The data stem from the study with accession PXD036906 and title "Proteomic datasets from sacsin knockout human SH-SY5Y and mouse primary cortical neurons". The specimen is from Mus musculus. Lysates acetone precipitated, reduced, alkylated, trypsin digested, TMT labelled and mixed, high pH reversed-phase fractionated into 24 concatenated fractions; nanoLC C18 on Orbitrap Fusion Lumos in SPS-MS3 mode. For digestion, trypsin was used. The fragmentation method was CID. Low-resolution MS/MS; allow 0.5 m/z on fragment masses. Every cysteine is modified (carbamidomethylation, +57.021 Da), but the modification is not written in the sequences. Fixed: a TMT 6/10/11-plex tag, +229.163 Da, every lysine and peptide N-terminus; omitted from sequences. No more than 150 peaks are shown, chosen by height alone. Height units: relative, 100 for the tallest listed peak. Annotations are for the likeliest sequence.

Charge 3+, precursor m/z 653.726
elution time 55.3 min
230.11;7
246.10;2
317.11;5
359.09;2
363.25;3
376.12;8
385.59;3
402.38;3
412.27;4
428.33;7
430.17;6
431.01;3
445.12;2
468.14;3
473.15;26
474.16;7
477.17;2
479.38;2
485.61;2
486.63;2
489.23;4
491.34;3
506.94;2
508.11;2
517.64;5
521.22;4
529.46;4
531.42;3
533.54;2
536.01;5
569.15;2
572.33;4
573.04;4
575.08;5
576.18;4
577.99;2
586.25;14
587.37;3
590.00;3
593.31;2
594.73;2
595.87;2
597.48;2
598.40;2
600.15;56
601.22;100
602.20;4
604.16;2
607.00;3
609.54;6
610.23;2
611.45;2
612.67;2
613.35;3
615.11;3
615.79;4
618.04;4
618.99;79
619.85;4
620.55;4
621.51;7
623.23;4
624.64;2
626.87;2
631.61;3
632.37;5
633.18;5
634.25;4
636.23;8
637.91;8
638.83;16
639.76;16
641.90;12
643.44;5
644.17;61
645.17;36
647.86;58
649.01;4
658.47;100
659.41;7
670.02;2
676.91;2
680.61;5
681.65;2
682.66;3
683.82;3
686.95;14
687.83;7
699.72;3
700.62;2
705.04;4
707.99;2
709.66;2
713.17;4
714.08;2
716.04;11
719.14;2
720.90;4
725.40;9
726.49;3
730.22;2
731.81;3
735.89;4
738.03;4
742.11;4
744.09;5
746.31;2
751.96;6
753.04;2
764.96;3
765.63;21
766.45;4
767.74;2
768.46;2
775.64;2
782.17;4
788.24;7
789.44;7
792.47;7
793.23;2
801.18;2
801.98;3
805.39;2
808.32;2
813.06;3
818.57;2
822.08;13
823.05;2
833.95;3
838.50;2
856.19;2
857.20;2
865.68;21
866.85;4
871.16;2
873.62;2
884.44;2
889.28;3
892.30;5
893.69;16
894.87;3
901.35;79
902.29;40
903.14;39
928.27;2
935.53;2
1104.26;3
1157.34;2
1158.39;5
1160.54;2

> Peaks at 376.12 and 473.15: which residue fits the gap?
Taking the difference yields 97.03, in agreement with proline (P), residue mass 97.05.

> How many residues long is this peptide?
It has 14 residues.

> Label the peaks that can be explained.
y1 +K 376.12 | y2 +P 473.15 | y10++ 658.47 | y11++ +D 716.04 | y12++ +V 765.63 | y13++ +I 822.08 | b1 +S 317.11 | b2 +I 430.17 | b4 +VD 644.17 | b6 +SG 788.24 | b7 +T 889.28 | b11++ 686.95 | y4-NH3 725.40 | b10-H2O++ 600.15 | y3 or y8++ 586.25 | precursor-H2O+++ 647.86 | y2 isotope 474.16 | y4-NH3 isotope 726.49

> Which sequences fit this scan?
SIVDSGTTNLRLPK
Assignment confidence: firm, 99%

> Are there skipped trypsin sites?
The sequence shows 1: after R11.

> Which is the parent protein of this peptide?
Beta-secretase 1 (Bace1, P56818), residues 286 to 299.